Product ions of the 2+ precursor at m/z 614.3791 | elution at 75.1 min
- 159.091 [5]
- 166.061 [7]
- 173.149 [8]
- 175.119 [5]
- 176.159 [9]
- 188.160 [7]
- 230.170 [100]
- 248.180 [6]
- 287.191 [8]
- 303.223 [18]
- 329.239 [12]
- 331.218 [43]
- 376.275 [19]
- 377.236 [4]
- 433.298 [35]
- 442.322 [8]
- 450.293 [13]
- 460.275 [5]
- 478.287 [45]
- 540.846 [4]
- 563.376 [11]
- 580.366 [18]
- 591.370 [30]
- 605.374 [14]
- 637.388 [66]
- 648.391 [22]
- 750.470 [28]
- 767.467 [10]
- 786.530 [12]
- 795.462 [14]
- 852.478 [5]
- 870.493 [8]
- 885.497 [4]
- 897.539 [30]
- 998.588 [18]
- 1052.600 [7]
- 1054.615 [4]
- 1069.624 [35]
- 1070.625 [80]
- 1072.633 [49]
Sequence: [+229.1629]-TFLGFGK[+229.1629], 99%
Elemental formula: C54[13C]8H96N10[15N]2O13
Precursor mass error: +0.6 ppm
Intensity explained: 64%
Bonds covered: 6 of 6
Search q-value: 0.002
Observed mass: 1226.744 Da
Residues the ladder does not order: none
Identified fragments: y1 376.275 | y2 433.298 | y3 580.366 | y4 637.388 | y5 750.470 | y6 897.539 | b1 331.218 | b2 478.287 | b3 591.370 | b4 648.391 | b5 795.462 | b6 852.478 | b2-H2O 460.275 | a1 303.223 | a2 450.293 | a3 563.376 | a5 767.467 | p-H2O++ 605.374 | whole tag 230.170

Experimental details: Species in the dataset: Homo sapiens and Mus musculus. enzyme=trypsin. MS/MS fragmentation: HCD.